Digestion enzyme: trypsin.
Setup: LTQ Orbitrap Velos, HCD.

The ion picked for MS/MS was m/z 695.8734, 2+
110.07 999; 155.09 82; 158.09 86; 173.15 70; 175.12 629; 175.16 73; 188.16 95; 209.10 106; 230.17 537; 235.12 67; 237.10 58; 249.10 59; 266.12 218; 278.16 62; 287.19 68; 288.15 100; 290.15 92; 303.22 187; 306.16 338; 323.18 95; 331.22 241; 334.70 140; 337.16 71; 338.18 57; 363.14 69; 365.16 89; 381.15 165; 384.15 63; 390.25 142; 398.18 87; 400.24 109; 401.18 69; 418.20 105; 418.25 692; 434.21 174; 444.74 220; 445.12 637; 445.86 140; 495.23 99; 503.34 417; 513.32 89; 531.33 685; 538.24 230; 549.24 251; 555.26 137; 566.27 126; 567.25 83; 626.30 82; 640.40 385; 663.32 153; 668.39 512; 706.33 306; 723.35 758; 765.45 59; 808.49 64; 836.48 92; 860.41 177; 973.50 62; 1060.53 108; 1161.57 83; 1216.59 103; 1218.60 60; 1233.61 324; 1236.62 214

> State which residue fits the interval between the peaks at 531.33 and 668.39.
Between the peaks lies a gap of 137.06, matching histidine (H), for which the residue mass is 137.06.

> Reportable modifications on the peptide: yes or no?
Yep: a TMT 6/10/11-plex tag on the N-terminus.

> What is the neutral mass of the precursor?
The value is 1389.732 Da, the product of (m/z − 1.00728) and 2.

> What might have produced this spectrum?
- (tmt)-TSLHPAHQDR 0.99

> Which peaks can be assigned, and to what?
* 110.07 = immonium H
* 723.35 = y6
* 418.25 = b2
* 531.33 = b3
* 175.12 = y1
* 230.17 = tag ion
* 668.39 = b4
* 503.34 = a3
* 640.40 = a4
* 306.16 = int(HPA)
* 706.33 = y6-NH3
* 549.24 = int(PAHQD)
* 331.22 = b1
* 538.24 = y4-NH3
* 266.12 = int(HQ)
* 303.22 = a1
* 860.41 = y7
* 434.21 = int(PAHQ)
* 381.15 = int(HQD)
* 390.25 = a2
* 555.26 = y4
* 400.24 = b2-H2O
* 1060.53 = y9
* 209.10 = int(AH)
* 418.20 = y3
* 290.15 = y2
* 836.48 = b6
* 513.32 = b3-H2O
* 158.09 = y1-NH3
* 626.30 = y5
* 337.16 = int(AHQ)
* 401.18 = y3-NH3
* 235.12 = int(HP)
* 808.49 = a6
* 973.50 = y8
* 765.45 = b5
* 338.18 = int(SLH)

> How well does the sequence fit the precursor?
Against the calculated m/z of 695.8731, the error is +0.5 ppm.

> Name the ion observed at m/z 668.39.
Peak at m/z 668.39, assigned b4: the first 4 residues (TSLH), charge 1+.